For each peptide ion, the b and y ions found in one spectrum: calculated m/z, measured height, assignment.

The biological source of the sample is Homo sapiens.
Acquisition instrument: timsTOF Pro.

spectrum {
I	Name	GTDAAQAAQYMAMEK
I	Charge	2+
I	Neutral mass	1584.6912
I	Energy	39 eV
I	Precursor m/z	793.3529
  345.140 / 60% b(4)
  407.196 / 51% y(3)
  416.178 / 100% b(5)
  478.233 / 71% y(4)
  544.236 / 100% b(6)
  609.273 / 40% y(5)
  615.273 / 34% b(7)
  686.310 / 55% b(8)
  772.337 / 74% y(6)
  900.395 / 72% y(7)
  971.432 / 40% y(8)
  977.432 / 29% b(10)
  1042.470 / 39% y(9)
  1170.528 / 65% y(10)
  1241.565 / 92% y(11)
}

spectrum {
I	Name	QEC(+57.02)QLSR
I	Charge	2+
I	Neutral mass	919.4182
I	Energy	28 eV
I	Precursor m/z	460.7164
  258.108 / 100% b(2)
  262.151 / 62% y(2)
  375.235 / 56% y(3)
  418.139 / 65% b(3)
  503.294 / 39% y(4)
  663.324 / 88% y(5)
  792.367 / 25% y(6)
}

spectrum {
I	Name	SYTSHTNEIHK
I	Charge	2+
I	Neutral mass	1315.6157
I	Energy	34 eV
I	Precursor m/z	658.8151
  284.172 / 35% y(2)
  526.298 / 100% y(4)
  640.341 / 16% y(5)
  677.289 / 67% b(6)
  741.389 / 40% y(6)
  878.448 / 37% y(7)
  920.374 / 57% b(8)
  965.480 / 53% y(8)
  1033.458 / 19% b(9)
  1066.528 / 63% y(9)
  1170.517 / 27% b(10)
}

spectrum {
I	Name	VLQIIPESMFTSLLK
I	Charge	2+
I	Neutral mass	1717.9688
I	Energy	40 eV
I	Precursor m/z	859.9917
  341.218 / 100% b(3)
  454.302 / 54% b(4)
  567.386 / 96% b(5)
  708.429 / 42% y(6)
  839.470 / 47% y(7)
  926.502 / 52% y(8)
  1055.544 / 39% y(9)
  1152.597 / 80% y(10)
  1265.681 / 56% y(11)
  1506.824 / 36% y(13)
}

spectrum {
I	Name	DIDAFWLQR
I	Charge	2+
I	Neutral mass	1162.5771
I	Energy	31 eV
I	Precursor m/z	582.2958
  229.118 / 49% b(2)
  303.178 / 67% y(2)
  344.145 / 68% b(3)
  415.182 / 41% b(4)
  416.262 / 65% y(3)
  562.251 / 59% b(5)
  602.341 / 87% y(4)
  749.409 / 82% y(5)
  820.446 / 100% y(6)
  935.473 / 61% y(7)
}

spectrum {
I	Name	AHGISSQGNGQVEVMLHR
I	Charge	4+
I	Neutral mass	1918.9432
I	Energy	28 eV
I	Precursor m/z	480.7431
  266.125 / 30% b(3)
  379.209 / 59% b(4)
  425.262 / 53% y(3)
  466.241 / 40% b(5)
  534.785 / 49% y(9)(2+)
  556.302 / 43% y(4)
  655.371 / 52% y(5)
  681.331 / 34% b(7)
  784.413 / 100% y(6)
  883.482 / 38% y(7)
}

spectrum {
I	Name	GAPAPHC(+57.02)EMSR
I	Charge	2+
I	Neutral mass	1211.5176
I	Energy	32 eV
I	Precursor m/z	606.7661
  226.119 / 97% b(3)
  393.191 / 92% y(3)
  394.208 / 48% b(5)
  522.234 / 60% y(4)
  531.267 / 37% b(6)
  682.265 / 34% y(5)
  819.324 / 52% y(6)
  820.341 / 70% b(8)
  916.376 / 100% y(7)
  987.414 / 43% y(8)
  1084.466 / 34% y(9)
}

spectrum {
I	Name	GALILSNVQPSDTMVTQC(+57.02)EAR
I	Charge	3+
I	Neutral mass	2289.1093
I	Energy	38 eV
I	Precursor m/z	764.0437
  535.229 / 25% y(4)
  548.250 / 83% y(9)(2+)
  663.288 / 100% y(5)
  764.336 / 82% y(6)
  768.461 / 42% b(8)
  863.404 / 54% y(7)
  896.520 / 75% b(9)
  1394.604 / 81% y(12)
}

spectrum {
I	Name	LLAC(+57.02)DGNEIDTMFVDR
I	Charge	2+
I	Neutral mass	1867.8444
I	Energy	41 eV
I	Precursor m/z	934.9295
  227.175 / 49% b(2)
  298.213 / 40% b(3)
  389.214 / 100% y(3)
  536.283 / 53% y(4)
  630.292 / 31% b(6)
  667.323 / 44% y(5)
  744.334 / 44% b(7)
  768.371 / 42% y(6)
  873.377 / 30% b(8)
  883.398 / 63% y(7)
  996.482 / 19% y(8)
  1101.488 / 25% b(10)
  1125.525 / 43% y(9)
  1239.567 / 52% y(10)
  1296.589 / 54% y(11)
  1411.616 / 25% y(12)
  1642.684 / 35% y(14)
}

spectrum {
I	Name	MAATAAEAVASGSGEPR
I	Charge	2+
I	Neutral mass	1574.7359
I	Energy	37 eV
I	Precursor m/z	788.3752
  545.268 / 59% y(5)
  602.289 / 66% y(6)
  717.324 / 83% b(8)
  760.358 / 100% y(8)
  816.392 / 60% b(9)
  859.427 / 87% y(9)
  930.464 / 73% y(10)
  1031.483 / 47% b(12)
  1130.544 / 15% y(12)
}

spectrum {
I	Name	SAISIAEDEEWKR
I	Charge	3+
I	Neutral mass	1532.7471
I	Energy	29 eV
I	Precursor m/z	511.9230
  272.160 / 85% b(3)
  489.293 / 18% y(3)
  531.746 / 68% y(8)(2+)
  588.288 / 100% y(9)(2+)
  618.336 / 39% y(4)
  688.346 / 58% y(11)(2+)
  747.378 / 71% y(5)
  862.405 / 79% y(6)
  1062.485 / 33% y(8)
}

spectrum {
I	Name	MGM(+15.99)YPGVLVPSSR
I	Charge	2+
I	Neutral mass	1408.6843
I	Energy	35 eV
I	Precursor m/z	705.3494
  336.105 / 82% b(3)
  446.236 / 35% y(4)
  499.168 / 34% b(4)
  545.304 / 47% y(5)
  658.388 / 27% y(6)
  752.311 / 27% b(7)
  757.457 / 14% y(7)
  814.478 / 5% y(8)
  911.531 / 100% y(9)
  964.463 / 23% b(9)
  1074.594 / 28% y(10)
}

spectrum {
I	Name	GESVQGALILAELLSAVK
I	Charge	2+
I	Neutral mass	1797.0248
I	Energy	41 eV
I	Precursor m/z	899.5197
  246.181 / 75% y(2)
  274.103 / 61% b(3)
  317.218 / 100% y(3)
  404.250 / 78% y(4)
  517.334 / 100% y(5)
  629.289 / 97% b(7)
  742.373 / 50% b(8)
  759.461 / 56% y(7)
  830.498 / 61% y(8)
  855.457 / 65% b(9)
  943.582 / 43% y(9)
  968.541 / 68% b(10)
  1056.666 / 74% y(10)
  1169.750 / 15% y(11)
  1297.809 / 36% y(13)
}